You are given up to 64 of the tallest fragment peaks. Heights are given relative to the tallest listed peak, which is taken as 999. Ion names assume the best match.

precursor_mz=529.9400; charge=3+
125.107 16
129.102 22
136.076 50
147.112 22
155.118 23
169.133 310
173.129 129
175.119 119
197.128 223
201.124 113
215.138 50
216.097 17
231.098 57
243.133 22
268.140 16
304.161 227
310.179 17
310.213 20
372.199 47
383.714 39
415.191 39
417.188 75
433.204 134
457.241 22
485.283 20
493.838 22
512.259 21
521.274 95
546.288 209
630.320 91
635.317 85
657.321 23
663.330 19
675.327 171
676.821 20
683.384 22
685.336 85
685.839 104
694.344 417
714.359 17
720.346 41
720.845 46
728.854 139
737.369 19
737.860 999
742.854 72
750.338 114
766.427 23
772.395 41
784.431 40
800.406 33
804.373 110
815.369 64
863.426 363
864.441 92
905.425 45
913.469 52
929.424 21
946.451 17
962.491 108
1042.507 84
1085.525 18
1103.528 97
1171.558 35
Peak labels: y_12²⁺ = 737.86 | y_11²⁺ = 694.34 | y_2 = 304.16 | y_4 = 546.29 | y_5 = 675.33 | y_12-H2O²⁺ = 728.85 | y_3 = 433.20 | a_2 = 173.13 | y_1 = 175.12 | b_2 = 201.12 | y_6 = 804.37 | y_11-H2O²⁺ 13C = 685.84 | y_9 = 1103.53 | y_10²⁺ = 630.32 | y_11-H2O²⁺ = 685.34 | b_9 = 1042.51 | int(TE) = 231.10 | b_8 = 913.47 | int(EL-CO) = 215.14 | int(SQR) = 372.20 | y_7 = 905.43 | b_7 = 784.43 | b_7-H2O²⁺ = 383.71 | y_3-H2O = 415.19 | b_7-H2O = 766.43 | y_5-H2O = 657.32 | b_6 = 683.38 | b_8²⁺ = 457.24 | int(EL) = 243.13 | b_4 = 485.28 | int(SQ) = 216.10
Top hit: LSQRPTTEELEQ(deam)R (secure, 99%)
Modifications: deamidation on Q12 | Intensity explained: 63% | Bonds covered: 11 of 12 | Taxon: Homo sapiens

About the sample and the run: Origin (species): Homo sapiens. Digestion was done with trypsin. Peptide fragmentation: HCD.